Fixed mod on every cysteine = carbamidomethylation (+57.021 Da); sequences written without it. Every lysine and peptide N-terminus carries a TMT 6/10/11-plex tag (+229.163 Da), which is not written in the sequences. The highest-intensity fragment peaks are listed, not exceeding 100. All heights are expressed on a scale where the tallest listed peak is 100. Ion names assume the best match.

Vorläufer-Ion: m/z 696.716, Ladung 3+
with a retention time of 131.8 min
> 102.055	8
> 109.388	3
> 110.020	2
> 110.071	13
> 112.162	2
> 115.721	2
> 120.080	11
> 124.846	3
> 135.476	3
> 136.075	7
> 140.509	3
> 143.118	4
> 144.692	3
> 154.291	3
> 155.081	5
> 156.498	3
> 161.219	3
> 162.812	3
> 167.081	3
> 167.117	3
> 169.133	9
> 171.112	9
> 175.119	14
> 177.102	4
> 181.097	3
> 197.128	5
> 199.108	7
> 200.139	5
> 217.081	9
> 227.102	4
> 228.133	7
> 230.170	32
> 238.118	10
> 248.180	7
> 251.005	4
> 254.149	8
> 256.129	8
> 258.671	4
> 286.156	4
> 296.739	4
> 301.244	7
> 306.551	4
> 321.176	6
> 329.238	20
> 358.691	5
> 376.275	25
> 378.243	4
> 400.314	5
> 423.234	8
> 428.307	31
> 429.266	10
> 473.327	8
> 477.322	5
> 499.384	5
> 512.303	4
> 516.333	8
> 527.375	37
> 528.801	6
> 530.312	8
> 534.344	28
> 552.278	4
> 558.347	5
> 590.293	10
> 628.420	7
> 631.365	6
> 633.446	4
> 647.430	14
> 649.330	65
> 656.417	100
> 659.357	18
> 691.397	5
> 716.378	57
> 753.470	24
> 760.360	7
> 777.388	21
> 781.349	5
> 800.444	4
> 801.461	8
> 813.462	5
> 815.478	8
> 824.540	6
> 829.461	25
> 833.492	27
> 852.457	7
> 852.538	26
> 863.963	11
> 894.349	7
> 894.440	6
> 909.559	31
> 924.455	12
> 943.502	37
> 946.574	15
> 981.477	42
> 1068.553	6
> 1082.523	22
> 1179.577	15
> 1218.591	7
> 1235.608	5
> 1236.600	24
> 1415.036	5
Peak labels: 175.12 y(1); 423.23 y(3); 552.28 y(4); 649.33 y(5); 777.39 y(6); 924.46 y(7); 981.48 y(8); 1082.52 y(9); 1179.58 y(10); 590.29 y(10)^2; 1236.60 y(11); 329.24 b(1); 428.31 b(2); 527.38 b(3); 656.42 b(4); 753.47 b(5); 852.54 b(6); 909.56 b(7); 760.36 y(6)-NH3; 1218.59 y(11)-H2O; 301.24 a(1); 400.31 a(2); 499.38 a(3); 628.42 a(4); 824.54 a(6); 155.08 int(GP); 169.13 int(PV-CO); 171.11 int(PT-CO); 181.10 int(PT-H2O); 197.13 int(PV); 199.11 int(PT); 227.10 int(EP); 238.12 int(GPT-H2O); 254.15 int(PVG); 256.13 int(GPT); 102.06 imm. E; 120.08 imm. F; 230.17 intact tag
Putative peptide: VVVEPVGPTGFQPETFR [0.99]
Chemical formula: C94[13C]4H151N22[15N]O27
Bonds covered: 15 of 16
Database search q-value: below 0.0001
Organism: Felis catus
Neutral mass: 2087.126 Da
Order not shown by the fragments: T15-F16

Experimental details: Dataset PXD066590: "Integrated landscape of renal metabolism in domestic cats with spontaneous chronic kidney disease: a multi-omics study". The analysed material came from Felis catus. Experimental condition: material: kidney cortex. The proteins underwent trypsin digestion. Spectra from Orbitrap Fusion Lumos.